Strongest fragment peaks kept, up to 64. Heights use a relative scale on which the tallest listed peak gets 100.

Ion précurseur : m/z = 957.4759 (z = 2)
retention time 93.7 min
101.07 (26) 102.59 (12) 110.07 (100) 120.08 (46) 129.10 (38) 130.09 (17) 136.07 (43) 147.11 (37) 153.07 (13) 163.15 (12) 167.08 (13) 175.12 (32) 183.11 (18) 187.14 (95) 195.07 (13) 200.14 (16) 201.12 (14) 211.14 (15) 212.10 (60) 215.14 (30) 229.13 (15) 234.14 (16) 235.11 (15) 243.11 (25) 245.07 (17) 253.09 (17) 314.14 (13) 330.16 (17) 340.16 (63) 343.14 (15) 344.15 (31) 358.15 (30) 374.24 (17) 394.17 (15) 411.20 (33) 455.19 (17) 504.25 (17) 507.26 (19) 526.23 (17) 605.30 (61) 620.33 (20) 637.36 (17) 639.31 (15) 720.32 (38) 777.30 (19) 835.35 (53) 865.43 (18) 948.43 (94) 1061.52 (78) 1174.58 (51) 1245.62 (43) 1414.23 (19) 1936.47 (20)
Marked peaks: y1 +R (175.12) | y4 +TNN (504.25) | y5 +T (605.30) | y6 +D (720.32) | y7 +D (835.35) | y8 +L (948.43) | y9 +I (1061.52) | y10 +L (1174.58) | y11 +A (1245.62) | b2 +TI (215.14) | b3 +D (330.16) | a2 (187.14) | int NQA (314.14) | int PNQ (340.16) | int PNQA (411.20) | int DPNQ (455.19) | int PNQALI (637.36) | immonium Q (101.07)
Likeliest peptide: TIDPNQALILDDTTNNR
Certainty: secure, 99%
Modifications: none
Calculated mass: 1912.9490 Da
Precursor mass error: -6.2 ppm
Backbone bonds with an ion: 11 of 16
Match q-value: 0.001

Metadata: Proteolysis: trypsin. Instrument: Q Exactive; fragmentation: HCD.